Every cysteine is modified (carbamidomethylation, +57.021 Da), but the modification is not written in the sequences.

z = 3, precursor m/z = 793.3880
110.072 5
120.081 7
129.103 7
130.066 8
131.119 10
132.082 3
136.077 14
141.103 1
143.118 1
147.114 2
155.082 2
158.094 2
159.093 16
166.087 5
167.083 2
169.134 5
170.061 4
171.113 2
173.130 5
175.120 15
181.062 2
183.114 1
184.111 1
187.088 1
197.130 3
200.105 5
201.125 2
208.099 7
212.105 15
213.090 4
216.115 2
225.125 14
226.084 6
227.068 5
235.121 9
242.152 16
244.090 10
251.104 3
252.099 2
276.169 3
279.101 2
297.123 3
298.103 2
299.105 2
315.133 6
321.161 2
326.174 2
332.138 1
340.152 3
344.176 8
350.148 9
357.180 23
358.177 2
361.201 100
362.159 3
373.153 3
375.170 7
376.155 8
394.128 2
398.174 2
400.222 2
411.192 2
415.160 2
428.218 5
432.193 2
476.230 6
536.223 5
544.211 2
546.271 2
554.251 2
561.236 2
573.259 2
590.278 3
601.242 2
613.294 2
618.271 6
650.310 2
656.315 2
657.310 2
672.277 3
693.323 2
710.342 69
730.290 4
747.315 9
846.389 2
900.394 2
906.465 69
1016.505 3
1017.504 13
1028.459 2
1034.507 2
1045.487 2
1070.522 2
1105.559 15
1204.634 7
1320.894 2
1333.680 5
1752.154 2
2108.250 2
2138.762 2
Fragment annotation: 110.072 [H immonium], 136.077 [Y immonium], 143.118 [internal VA-CO], 158.094 [y1-NH3], 159.093 [W immonium], 169.134 [internal PV-CO], 171.113 [internal VA], 175.120 [y1], 184.111 [internal PN-CO], 197.130 [internal PV], 200.105 [internal AQ], 212.105 [internal PN], 225.125 [b2-NH3], 235.121 [internal PH], 242.152 [b2], 315.133 [internal QDA], 340.152 [b3-NH3], 344.176 [y2-NH3], 350.148 [internal PHD], 357.180 [b3], 361.201 [y2], 373.153 [internal GWE], 375.170 [internal PNY], 398.174 [internal DAPN], 400.222 [a4], 411.192 [b4-NH3], 428.218 [b4], 432.193 [internal PNYG], 476.230 [y3], 546.271 [internal PVPHD], 613.294 [y4], 618.271 [internal PNYGW], 693.323 [y5-NH3], 710.342 [y5], 747.315 [internal PNYGWE], 906.465 [y7], 1016.505 [y8-H2O], 1017.504 [y8-NH3], 1028.459 [b9-NH3], 1045.487 [b9], 1105.559 [y9], 1204.634 [y10], 1333.680 [y11]
Call: IQDAPNYGWEVAQPVPHDWR
Probability correct: 99%
Alternatives: n/a
Modified residues: none
Chemical formula: C109H152N30O31
Calculated monoisotopic mass: 2377.1240 Da
Precursor mass error: +7.6 ppm
Cleavages seen: 12 of 19
Protein: Thioredoxin reductase 2, mitochondrial (TXNRD2, Q9NNW7)

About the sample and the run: The sample originates from Homo sapiens. The method of fragmentation was HCD.